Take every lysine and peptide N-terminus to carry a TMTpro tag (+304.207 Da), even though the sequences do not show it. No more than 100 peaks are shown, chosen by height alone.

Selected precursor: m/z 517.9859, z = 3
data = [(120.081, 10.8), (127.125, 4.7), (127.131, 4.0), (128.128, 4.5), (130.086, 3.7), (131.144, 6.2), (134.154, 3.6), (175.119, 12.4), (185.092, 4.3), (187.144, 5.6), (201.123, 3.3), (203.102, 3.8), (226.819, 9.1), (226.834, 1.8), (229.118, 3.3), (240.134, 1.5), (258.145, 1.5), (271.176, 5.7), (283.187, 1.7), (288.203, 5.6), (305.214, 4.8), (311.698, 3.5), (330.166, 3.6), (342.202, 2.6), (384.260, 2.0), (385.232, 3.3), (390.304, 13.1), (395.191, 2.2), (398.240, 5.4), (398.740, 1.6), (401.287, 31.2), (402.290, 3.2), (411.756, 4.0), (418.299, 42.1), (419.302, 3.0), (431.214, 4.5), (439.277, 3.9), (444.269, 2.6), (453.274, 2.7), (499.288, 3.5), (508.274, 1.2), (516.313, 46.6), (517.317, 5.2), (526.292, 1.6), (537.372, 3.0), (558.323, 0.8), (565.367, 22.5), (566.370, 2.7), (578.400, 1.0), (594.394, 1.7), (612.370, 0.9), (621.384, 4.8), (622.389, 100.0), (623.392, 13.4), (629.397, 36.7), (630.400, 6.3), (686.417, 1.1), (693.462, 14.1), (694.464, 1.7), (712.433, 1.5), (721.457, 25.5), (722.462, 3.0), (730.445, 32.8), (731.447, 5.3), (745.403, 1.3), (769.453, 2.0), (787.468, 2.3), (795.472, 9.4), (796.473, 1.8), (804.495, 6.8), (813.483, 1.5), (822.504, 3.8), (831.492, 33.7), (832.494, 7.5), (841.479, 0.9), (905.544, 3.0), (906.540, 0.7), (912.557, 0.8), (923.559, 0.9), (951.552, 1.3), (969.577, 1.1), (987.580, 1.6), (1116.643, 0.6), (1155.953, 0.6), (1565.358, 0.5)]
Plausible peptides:
- LFGVTTLDIIR, probability 0.99
Modifications: only the fixed ones
Calculated monoisotopic mass: 1550.9357 Da
Precursor error: +0.1 ppm
Explained intensity: 88%
Bonds covered: 10 of 10
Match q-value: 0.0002
Neutral mass: 1550.936 Da
Peak labels:
120.081 → imm F
127.125 → reporter ion
127.131 → reporter ion
128.128 → reporter ion
131.144 → reporter ion
134.154 → reporter ion
175.119 → y1
185.092 → int. TT-H2O
201.123 → int. VT
203.102 → int. TT
229.118 → int. LD
240.134 → int. GVT-H2O
258.145 → int. GVT
271.176 → y2-NH3
288.203 → y2
305.214 → intact tag
330.166 → int. TLD
342.202 → int. LDI
384.260 → y3-NH3
390.304 → a1
401.287 → y3
402.290 → y3 13C
418.299 → b1
419.302 → b1 13C
431.214 → int. TTLD
499.288 → y4-NH3
516.313 → y4
517.317 → y4 13C
537.372 → a2
565.367 → b2
566.370 → b2 13C
594.394 → a3
612.370 → y5-NH3
622.389 → b3
623.392 → b3 13C
629.397 → y5
630.400 → y5 13C
693.462 → a4
694.464 → a4 13C
712.433 → y6-H2O
721.457 → b4
722.462 → b4 13C
730.445 → y6
731.447 → y6 13C
804.495 → b5-H2O
813.483 → y7-H2O
822.504 → b5
831.492 → y7
832.494 → y7 13C
905.544 → b6-H2O
906.540 → b6-H2O 13C
912.557 → y8-H2O
923.559 → b6
969.577 → y9-H2O
987.580 → y9
1116.643 → y10-H2O

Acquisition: Peptides were generated by digestion with trypsin. Instrument | Orbitrap Fusion Lumos.